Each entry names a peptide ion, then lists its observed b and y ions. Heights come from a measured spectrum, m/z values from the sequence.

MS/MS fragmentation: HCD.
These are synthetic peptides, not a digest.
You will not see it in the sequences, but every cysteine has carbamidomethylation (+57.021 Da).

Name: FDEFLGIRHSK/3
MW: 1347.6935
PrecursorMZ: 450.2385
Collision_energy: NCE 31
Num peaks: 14
147.11 22 y(1)
234.14 13 y(2)
263.10 22 b(2)
349.21 8 y(6)^2+
371.20 8 y(3)
392.15 19 b(3)
405.75 17 y(7)^2+
479.29 33 y(8)^2+
527.30 10 y(4)
543.81 66 y(9)^2+
601.32 100 y(10)^2+
697.41 51 y(6)
810.49 21 y(7)
957.56 5 y(8)

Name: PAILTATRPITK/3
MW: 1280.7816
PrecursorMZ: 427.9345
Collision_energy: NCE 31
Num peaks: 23
147.11 30 y(1)
169.10 87 b(2)
248.16 18 y(2)
282.18 33 b(3)
393.75 6 y(7)^2+
395.27 6 b(4)
412.75 11 b(8)^2+
444.27 36 y(8)^2+
458.30 9 y(4)
461.28 4 b(9)^2+
496.31 2 b(5)
500.81 66 y(9)^2+
517.82 5 b(10)^2+
557.35 35 y(10)^2+
567.35 1 b(6)
568.35 2 b(11)^2+
592.87 34 y(11)^2+
614.40 6 y(5)
715.45 23 y(6)
786.48 47 y(7)
824.50 1 b(8)
887.53 100 y(8)
1000.61 44 y(9)

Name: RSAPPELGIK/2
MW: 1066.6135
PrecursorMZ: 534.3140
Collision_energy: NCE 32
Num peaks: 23
147.11 62 y(1)
244.14 2 b(2)
255.15 4 b(5)^2+
260.20 17 y(2)
315.18 10 b(3)
317.22 24 y(3)
319.67 6 b(6)^2+
376.21 10 b(7)^2+
377.23 1 y(7)^2+
404.72 19 b(8)^2+
412.23 5 b(4)
430.30 32 y(4)
461.26 1 b(9)^2+
509.28 1 b(5)
559.34 1 y(5)
638.33 77 b(6)
656.40 3 y(6)
751.41 19 b(7)
753.45 10 y(7)
808.43 100 b(8)
824.49 3 y(8)
911.52 4 y(9)
921.52 40 b(9)

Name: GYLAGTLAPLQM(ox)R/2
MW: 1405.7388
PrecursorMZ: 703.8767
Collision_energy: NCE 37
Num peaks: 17
175.12 28 y(1)
221.09 99 b(2)
322.15 4 y(2)
334.18 69 b(3)
366.20 3 y(6)^2+
405.21 12 b(4)
450.21 8 y(3)
473.26 4 y(8)^2+
563.28 7 b(6)
563.30 7 y(4)
660.35 100 y(5)
731.39 64 y(6)
844.46 30 b(9)
844.47 30 y(7)
945.52 12 y(8)
1002.54 36 y(9)
1073.58 22 y(10)

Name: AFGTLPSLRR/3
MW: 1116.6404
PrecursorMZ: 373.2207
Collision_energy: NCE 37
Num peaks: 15
175.12 92 y(1)
219.11 10 b(2)
222.66 2 y(3)^2+
266.17 4 y(4)^2+
276.13 1 b(3)
314.70 100 y(5)^2+
331.22 2 y(2)
371.24 18 y(6)^2+
421.76 6 y(7)^2+
444.30 3 y(3)
450.27 46 y(8)^2+
523.81 3 y(9)^2+
531.34 11 y(4)
628.39 57 y(5)
741.47 3 y(6)

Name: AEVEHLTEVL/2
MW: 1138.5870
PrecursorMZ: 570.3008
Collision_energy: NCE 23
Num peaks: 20
132.10 46 y(1)
201.09 13 b(2)
231.17 26 y(2)
300.16 2 b(3)
360.21 2 y(3)
390.70 2 b(7)^2+
429.20 1 b(4)
455.22 28 b(8)^2+
461.26 1 y(4)
470.26 1 y(8)^2+
504.75 19 b(9)^2+
566.26 3 b(5)
679.34 8 b(6)
711.40 1 y(6)
780.39 12 b(7)
840.45 3 y(7)
909.43 100 b(8)
939.51 10 y(8)
1008.50 65 b(9)
1068.56 1 y(9)

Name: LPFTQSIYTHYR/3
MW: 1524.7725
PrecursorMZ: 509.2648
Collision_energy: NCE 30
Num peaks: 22
175.12 26 y(1)
211.14 27 b(2)
238.12 11 y(3)^2+
288.65 12 y(4)^2+
338.18 22 y(2)
358.21 6 b(3)
370.18 18 y(5)^2+
459.26 4 b(4)
470.24 14 y(7)^2+
475.24 47 y(3)
534.27 16 y(8)^2+
576.29 76 y(4)
584.79 55 y(9)^2+
587.32 34 b(5)
658.33 47 y(10)^2+
674.35 18 b(6)
706.85 64 y(11)^2+
739.35 100 y(5)
852.44 24 y(6)
939.47 48 y(7)
1067.53 14 y(8)
1168.57 16 y(9)

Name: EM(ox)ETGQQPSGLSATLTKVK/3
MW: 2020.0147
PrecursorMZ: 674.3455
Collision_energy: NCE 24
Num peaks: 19
147.11 5 y(1)
277.09 13 b(2)
475.32 4 y(4)
509.32 4 y(10)^2+
552.83 4 y(11)^2+
588.41 4 y(5)
601.36 100 y(12)^2+
665.39 17 y(13)^2+
689.46 7 y(6)
692.26 7 b(6)
729.42 8 y(14)^2+
757.93 65 y(15)^2+
808.45 43 y(16)^2+
820.31 13 b(7)
847.52 17 y(8)
872.98 46 y(17)^2+
1017.63 6 y(10)
1104.66 5 y(11)
1201.72 17 y(12)

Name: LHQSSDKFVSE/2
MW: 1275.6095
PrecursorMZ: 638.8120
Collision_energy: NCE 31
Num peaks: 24
148.06 8 y(1)
235.09 36 y(2)
251.15 100 b(2)
334.16 5 y(3)
379.21 25 b(3)
398.70 2 b(7)^2+
466.24 4 b(4)
472.24 19 b(8)^2+
481.23 2 y(4)
521.77 19 b(9)^2+
553.27 1 b(5)
565.29 9 b(10)^2+
582.27 41 y(10)^2+
609.32 4 y(5)
668.30 5 b(6)
724.35 2 y(6)
796.39 6 b(7)
811.38 3 y(7)
898.42 12 y(8)
943.46 6 b(8)
1026.47 17 y(9)
1042.53 10 b(9)
1129.56 1 b(10)
1163.53 1 y(10)

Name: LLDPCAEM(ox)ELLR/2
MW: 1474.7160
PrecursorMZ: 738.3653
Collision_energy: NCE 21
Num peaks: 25
175.12 2 y(1)
227.18 8 b(2)
288.20 2 y(2)
342.20 16 b(3)
401.29 1 y(3)
439.26 1 b(4)
519.24 1 y(8)^2+
530.33 1 y(4)
567.77 100 y(9)^2+
599.29 1 b(5)
625.28 45 y(10)^2+
670.32 2 b(6)
677.37 2 y(5)
681.82 2 y(11)^2+
799.37 1 b(7)
806.41 3 y(6)
877.44 2 y(7)
946.40 1 b(8)
1037.48 1 y(8)
1075.44 1 b(9)
1134.53 16 y(9)
1188.53 1 b(10)
1249.56 9 y(10)
1301.61 1 b(11)
1362.64 1 y(11)

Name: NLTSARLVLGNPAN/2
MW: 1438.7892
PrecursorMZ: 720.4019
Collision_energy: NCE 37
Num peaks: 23
133.06 12 y(1)
204.10 16 y(2)
228.13 18 b(2)
301.15 77 y(3)
329.18 5 b(3)
378.72 1 b(7)^2+
415.19 2 y(4)
416.21 2 b(4)
428.26 2 b(8)^2+
513.31 1 b(10)^2+
570.33 1 b(11)^2+
585.30 2 y(6)
618.86 1 b(12)^2+
643.35 13 b(6)
756.44 9 b(7)
855.50 20 b(8)
953.55 1 y(9)
968.59 16 b(9)
1024.59 3 y(10)
1025.61 22 b(10)
1139.65 100 b(11)
1212.67 10 y(12)
1307.74 1 b(13)